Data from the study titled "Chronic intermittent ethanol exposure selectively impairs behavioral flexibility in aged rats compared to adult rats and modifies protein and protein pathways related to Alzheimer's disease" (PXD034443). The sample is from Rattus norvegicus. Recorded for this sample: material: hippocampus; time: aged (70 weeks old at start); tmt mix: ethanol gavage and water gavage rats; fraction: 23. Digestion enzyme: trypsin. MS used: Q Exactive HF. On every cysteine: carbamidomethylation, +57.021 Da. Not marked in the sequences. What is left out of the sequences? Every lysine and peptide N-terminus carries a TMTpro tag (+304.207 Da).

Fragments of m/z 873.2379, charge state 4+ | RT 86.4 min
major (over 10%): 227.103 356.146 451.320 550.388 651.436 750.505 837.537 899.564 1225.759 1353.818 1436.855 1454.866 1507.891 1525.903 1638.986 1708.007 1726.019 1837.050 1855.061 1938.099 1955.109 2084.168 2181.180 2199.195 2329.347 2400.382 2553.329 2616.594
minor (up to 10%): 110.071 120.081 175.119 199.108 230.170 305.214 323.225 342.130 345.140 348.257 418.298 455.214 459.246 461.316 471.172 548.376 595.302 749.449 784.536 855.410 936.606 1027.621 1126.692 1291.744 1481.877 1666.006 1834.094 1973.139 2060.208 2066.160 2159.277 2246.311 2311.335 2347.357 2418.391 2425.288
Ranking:
1. RPLIDQVVQTALSETQDPEEVSVTVK | 99%
Modifications: only the fixed ones
Elemental formula: C140[13C]14H259N35[15N]4O51
Calculated mass: 3488.9223 Da
From protein: Clathrin heavy chain 1 (Cltc, P11442)
Position in protein: 968-993
Taxon: Rattus norvegicus
Order not shown by the fragments: P2-I4, T15-Q16, P18-E19
Peak labels:
* 451.320 = y1
* 550.388 = y2
* 651.436 = y3
* 750.505 = y4
* 837.537 = y5
* 936.606 = y6
* 1291.744 = y9
* 461.316 = b1
* 784.536 = b4
* 899.564 = b5
* 1027.621 = b6
* 1126.692 = b7
* 1225.759 = b8
* 1353.818 = b9
* 1454.866 = b10
* 1525.903 = b11
* 1638.986 = b12
* 1726.019 = b13
* 1855.061 = b14
* 2084.168 = b16
* 2199.195 = b17
* 2425.288 = b19
* 1436.855 = b10-H2O
* 1507.891 = b11-H2O
* 1708.007 = b13-H2O
* 1837.050 = b14-H2O
* 1938.099 = b15-H2O
* 2066.160 = b16-H2O
* 2181.180 = b17-H2O
* 199.108 = int(PE-CO)
* 227.103 = int(PE)
* 342.130 = int(DPE)
* 345.140 = int(TQD)
* 356.146 = int(PEE)
* 455.214 = int(PEEV)
* 471.172 = int(DPEE)
* 305.214 = whole tag